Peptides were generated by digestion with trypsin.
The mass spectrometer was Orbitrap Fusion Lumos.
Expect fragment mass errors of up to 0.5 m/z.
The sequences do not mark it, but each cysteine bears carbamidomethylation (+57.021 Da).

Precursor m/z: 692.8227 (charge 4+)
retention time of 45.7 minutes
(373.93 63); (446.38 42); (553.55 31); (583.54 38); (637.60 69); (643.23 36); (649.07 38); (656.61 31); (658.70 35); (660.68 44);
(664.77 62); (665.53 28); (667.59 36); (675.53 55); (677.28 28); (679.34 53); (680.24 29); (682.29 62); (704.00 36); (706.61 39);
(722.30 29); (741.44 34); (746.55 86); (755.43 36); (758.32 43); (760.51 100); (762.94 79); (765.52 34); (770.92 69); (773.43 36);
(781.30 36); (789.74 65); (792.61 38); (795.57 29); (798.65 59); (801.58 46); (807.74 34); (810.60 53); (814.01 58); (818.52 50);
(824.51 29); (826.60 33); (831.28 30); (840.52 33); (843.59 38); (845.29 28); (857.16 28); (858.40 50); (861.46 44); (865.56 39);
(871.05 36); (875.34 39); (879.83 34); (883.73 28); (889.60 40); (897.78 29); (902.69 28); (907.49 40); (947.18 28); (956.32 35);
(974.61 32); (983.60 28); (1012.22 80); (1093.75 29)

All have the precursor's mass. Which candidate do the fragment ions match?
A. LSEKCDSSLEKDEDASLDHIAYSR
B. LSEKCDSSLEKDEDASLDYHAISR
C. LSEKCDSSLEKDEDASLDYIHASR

B - LSEKCDSSLEKDEDASLDYHAISR.

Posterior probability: 99%
Ion assignments: y4+ = 446.38 | y5+ = 583.54 | y6+ or y13++ = 746.55 | y14++ = 810.60 | y22+++ = 857.16 | y7+ = 861.46 | y15++ = 875.34 | b16++ = 897.78 | b8+ = 907.49 | y8+ = 974.61 | b18++ = 1012.22 | b19++ = 1093.75